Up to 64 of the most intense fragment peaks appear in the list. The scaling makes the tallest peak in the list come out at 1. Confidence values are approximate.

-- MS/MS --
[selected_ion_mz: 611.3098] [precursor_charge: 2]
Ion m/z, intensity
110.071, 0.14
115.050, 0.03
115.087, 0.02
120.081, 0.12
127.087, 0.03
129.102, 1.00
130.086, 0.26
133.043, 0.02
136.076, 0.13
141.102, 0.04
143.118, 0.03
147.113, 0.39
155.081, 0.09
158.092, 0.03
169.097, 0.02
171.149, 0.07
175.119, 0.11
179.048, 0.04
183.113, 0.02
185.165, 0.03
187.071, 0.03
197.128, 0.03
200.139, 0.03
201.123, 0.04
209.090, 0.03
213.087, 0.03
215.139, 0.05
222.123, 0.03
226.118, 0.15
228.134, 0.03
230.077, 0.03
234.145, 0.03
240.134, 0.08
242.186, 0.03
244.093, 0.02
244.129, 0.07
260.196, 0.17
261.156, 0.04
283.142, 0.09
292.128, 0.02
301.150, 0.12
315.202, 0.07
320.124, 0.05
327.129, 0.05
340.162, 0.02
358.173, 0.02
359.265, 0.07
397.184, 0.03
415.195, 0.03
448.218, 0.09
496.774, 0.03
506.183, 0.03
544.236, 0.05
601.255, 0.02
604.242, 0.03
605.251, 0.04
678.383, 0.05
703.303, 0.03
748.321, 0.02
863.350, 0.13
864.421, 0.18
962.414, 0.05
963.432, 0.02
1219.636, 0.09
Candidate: GGDKGEGFDVLK, probability 99%
Modified residues: none
Precursor error: +1.1 ppm
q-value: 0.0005
Fragment ions:
b2: 115.050
imm(F): 120.081
y1-H2O: 129.102
y1-NH3: 130.086
y1: 147.113
b3: 230.077
y2-H2O: 242.186
int(GEG): 244.093
y2: 260.196
b7-H2O++: 292.128
int(GDK): 301.150
int(GFD): 320.124
b4-H2O: 340.162
b4: 358.173
y3: 359.265
b5-H2O: 397.184
b5: 415.195
y9++: 496.774
b6: 544.236
b7: 601.255
y6: 678.383
b8: 748.321
b9: 863.350
b10: 962.414

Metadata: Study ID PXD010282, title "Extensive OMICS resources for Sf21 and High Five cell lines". Species listed for the study: Spodoptera frugiperda and Trichoplusia ni. Conditions of this sample: strain: Sf21; material: cells; extract: tryptic peptides, high pH reversed-phase prefractionated; method: MaxQuant Andromeda peak list, HCD FTMS. The sample was digested using trypsin. Where isotope peaks gave a fragment's charge, it was converted to its singly charged m/z.